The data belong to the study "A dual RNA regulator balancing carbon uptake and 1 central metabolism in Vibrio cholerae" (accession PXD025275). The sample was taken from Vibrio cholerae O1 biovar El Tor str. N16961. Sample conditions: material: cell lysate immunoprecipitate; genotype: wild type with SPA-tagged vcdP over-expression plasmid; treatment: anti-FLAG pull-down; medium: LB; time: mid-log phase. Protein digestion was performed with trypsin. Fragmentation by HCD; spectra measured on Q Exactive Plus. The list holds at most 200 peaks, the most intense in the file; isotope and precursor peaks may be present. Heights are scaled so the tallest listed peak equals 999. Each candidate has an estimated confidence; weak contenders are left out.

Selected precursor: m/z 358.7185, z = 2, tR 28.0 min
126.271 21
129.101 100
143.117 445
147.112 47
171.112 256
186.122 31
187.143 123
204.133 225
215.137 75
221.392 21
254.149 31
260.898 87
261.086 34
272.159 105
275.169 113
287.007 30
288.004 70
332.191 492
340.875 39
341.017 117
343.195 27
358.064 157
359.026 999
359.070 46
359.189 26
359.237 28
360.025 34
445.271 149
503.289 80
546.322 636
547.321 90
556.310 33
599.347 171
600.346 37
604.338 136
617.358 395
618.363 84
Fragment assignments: 147.112 y1 +K, 204.133 y2 +G, 275.169 y3 +A, 332.191 y4 +G, 445.271 y5 +L, 546.322 y6 +T, 617.358 y7 +A, 171.112 b2 +VA, 272.159 b3 +T, 129.101 y1-H2O, 186.122 y2-H2O, 599.347 y7-H2O, 254.149 b3-H2O, 143.117 a2, 187.143 internal TL-CO, 215.137 internal TL, 343.195 internal ATLG, 547.321 y6+i, 600.346 y7-H2O+i, 618.363 y7+i
Proposed peptide: VATLGAGK, probability 99%
Mods: none; Molecular formula: C31H57N9O10; Precursor mass error: -0.5 ppm; Matched intensity: 65%; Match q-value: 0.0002; Observed mass: 715.422 Da; Order not fixed by the main ion series: none